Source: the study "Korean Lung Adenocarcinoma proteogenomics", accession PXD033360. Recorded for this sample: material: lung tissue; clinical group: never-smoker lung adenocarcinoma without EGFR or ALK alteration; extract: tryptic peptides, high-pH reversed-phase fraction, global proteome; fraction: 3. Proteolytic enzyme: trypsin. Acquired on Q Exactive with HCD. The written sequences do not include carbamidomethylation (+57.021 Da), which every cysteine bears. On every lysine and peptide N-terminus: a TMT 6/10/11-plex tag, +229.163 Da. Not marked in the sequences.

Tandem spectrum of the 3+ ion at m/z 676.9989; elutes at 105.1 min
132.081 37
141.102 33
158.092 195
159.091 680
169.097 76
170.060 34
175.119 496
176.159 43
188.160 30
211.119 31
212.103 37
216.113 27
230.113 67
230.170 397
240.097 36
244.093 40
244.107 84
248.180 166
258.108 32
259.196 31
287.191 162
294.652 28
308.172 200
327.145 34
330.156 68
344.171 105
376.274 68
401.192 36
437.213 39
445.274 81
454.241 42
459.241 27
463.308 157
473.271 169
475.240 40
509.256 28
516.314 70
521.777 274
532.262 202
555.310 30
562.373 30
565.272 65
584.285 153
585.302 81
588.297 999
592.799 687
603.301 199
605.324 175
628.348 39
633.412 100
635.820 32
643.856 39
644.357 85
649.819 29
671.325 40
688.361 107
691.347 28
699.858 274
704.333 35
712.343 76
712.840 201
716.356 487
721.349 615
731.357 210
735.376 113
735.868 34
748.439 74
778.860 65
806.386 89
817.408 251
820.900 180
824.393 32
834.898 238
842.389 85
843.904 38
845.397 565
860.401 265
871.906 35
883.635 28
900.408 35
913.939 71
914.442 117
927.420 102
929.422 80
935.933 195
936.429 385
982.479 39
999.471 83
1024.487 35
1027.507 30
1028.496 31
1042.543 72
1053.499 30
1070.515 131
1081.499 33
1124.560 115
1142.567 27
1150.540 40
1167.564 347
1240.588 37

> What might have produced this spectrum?
  GWDQEPAREQAGGGWR, 0.99

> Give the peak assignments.
PA-CO internal 141.10, y1-NH3 158.09, imm W 159.09, PA internal 169.10, y1 175.12, GW-CO internal 216.11, QE-CO internal 230.11, tag ion 230.17, QE-H2O internal 240.10, DQ internal 244.09, GW internal 244.11, QE internal 258.11, a1 259.20, b1 287.19, y2-NH3 344.17, y3-NH3 401.19, a2 445.27, EPAR internal 454.24, b2 473.27, y4 475.24, y5 532.26, y11-NH3 2+ 584.29, b8 2+ 585.30, b3 588.30, y11 2+ 592.80, y6 603.30, b9 2+ 649.82, parent-NH3 3+ 671.33, a4 688.36, y13-H2O 2+ 712.34, y13-NH3 2+ 712.84, b4 716.36, y13 2+ 721.35, y7 731.36, y14 2+ 778.86, b13 2+ 806.39, a5 817.41, b14 2+ 834.90, y8-H2O 842.39, b5 845.40, y8 860.40, y15 2+ 871.91, y9-NH3 999.47, y10-NH3 1070.52, y11-NH3 1167.56
Another precursor seems to contribute: GERLNQDQLDAVSK, 3+, precursor 677.71. Ions: y1 376.27, y2 463.31, y3 562.37, y4 633.41, y5 748.44, b7 1042.54